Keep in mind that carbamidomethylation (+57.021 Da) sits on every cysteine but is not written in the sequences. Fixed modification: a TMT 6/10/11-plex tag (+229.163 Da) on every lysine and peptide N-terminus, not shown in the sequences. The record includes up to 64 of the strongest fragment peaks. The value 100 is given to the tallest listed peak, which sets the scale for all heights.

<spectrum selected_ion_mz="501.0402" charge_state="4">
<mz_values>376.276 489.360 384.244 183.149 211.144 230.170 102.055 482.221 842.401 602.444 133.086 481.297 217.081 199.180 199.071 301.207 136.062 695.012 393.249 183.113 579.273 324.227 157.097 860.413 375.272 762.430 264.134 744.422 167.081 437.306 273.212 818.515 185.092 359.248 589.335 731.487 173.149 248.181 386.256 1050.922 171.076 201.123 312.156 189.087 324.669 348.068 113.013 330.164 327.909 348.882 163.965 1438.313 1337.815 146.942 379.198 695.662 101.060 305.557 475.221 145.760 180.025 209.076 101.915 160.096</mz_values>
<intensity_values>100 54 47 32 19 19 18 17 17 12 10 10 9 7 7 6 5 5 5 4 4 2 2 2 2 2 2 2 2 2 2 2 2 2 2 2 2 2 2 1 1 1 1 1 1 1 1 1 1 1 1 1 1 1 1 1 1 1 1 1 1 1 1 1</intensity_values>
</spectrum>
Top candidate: AT[+79.9663]PPPSPLLSELLK
Confidence: confident, 99%
Next best: nothing close
Modifications: phosphorylation on T2
Elemental formula: C84[13C]8H156N17[15N]2O27P
Calculated monoisotopic mass: 2000.1365 Da
Precursor error: -2.4 ppm
Cleavages seen: 9 of 13
Order not shown by the fragments: P4-S6, P7-L9
Annotation: 102.055 = Imm-E | 157.097 = int. PS-CO | 167.081 = int. PS-H2O | 183.113 = int. LS-H2O | 183.149 = int. PL-CO | 185.092 = int. PS | 189.087 = int. SE-CO | 199.071 = int. SE-H2O | 201.123 = int. LS | 211.144 = int. PL | 217.081 = int. SE | 230.170 = intact tag | 273.212 = a1 | 301.207 = b1 | 312.156 = int. LSE-H2O | 324.227 = int. PLL | 330.164 = int. LSE | 359.248 = y1-NH3 | 376.276 = y1 | 379.198 = int. PPPS | 384.244 = b2-H3PO4 | 481.297 = b3-H3PO4 | 482.221 = b2 | 489.360 = y2 | 579.273 = b3 | 589.335 = int. PPPSPL | 602.444 = y3 | 731.487 = y4 | 762.430 = b6-H3PO4 | 818.515 = y5 | 842.401 = b6-H2O | 860.413 = b6

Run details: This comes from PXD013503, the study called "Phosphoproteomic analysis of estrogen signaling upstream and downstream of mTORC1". Material from Homo sapiens was analysed. Sample details: strain: MCF-7; material: cells; mixed conditions: estrogen; estrogen plus rapamycin. These spectra were measured on Q Exactive.